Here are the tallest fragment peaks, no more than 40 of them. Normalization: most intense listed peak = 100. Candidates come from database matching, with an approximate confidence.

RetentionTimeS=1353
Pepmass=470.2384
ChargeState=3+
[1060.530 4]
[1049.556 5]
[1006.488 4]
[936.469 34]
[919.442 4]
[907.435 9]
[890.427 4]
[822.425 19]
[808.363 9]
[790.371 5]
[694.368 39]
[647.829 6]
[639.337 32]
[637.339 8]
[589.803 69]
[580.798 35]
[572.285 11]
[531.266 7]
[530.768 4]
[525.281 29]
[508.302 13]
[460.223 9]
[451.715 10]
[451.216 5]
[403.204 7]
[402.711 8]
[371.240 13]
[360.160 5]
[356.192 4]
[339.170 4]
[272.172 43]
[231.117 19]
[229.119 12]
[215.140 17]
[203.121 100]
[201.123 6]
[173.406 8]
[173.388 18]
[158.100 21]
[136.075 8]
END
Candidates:
#1 MVEINQGEHVPR (prob. 0.99)
Mods: none
Theoretical neutral mass: 1407.6929 Da
Precursor mass error: +0.3 ppm
Matched intensity: 78%
Bonds covered: 10 of 11
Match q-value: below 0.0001
Source protein: Uncharacterized protein (FEAC_06070, A0A0D8FWZ2)
Residues: 6-17
Organism: Ferrimicrobium acidiphilum
Precursor neutral mass: 1407.693 Da
Peptide ends: one end was not made by the enzyme
Residues whose order the peaks leave open: P11-R12
Ion assignments:
201.123 → VE-CO internal
203.121 → a2
229.119 → VE internal
231.117 → b2
272.172 → y2
339.170 → y6-NH3++
356.192 → INQ internal
360.160 → b3
371.240 → y3
402.711 → y7-H2O++
403.204 → y7-NH3++
460.223 → y8-NH3++
508.302 → y4
525.281 → y9++
580.798 → y10-H2O++
589.803 → y10++
637.339 → y5
639.337 → y11++
694.368 → y6
822.425 → y7
919.442 → y8-NH3
936.469 → y8
1049.556 → y9

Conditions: Biological source: Ferrimicrobium acidiphilum DSM 19497. The digestion used trypsin. Precursors were fragmented using HCD; instrument: Orbitrap Fusion.